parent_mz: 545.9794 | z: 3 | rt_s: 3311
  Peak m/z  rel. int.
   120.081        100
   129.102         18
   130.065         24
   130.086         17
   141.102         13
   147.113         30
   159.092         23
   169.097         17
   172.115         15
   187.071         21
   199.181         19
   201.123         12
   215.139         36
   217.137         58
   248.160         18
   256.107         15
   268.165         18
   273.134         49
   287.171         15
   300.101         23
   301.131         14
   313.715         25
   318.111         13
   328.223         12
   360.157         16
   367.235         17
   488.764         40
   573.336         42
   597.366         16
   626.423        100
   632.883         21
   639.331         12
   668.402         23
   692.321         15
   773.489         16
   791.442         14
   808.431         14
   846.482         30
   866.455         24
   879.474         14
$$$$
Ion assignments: 273.134: a2+, 147.113: y1+, 159.092: imm W, 668.402: y12++, 632.883: y11++, 129.102: y1-H2O+, 248.160: y2+, 130.086: y1-NH3+, 597.366: y10++, 301.131: b2+, 328.223: int LLT
Candidate: NWAALNEHIILLTK
Confidence: 90%
Could also be: none close
Modified residues: none; Formula: C76H122N20O20; Monoisotopic mass: 1634.9144 Da; Bonds covered: 5 of 13; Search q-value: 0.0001; Source protein: PCI domain-containing protein (PSYICH_LOCUS10605, A0A9P0GHI3); Protein positions: 77-90; Taxon: Psylliodes chrysocephalus; Precursor neutral mass: 1634.916 Da; Order not fixed by the main ion series: N1-W2, L5-L12

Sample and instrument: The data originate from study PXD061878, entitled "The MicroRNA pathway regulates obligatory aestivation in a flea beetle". Taxonomy: Psylliodes chrysocephalus. Digestion protease: trypsin. Fragment spectra were generated by HCD and measured on Q Exactive.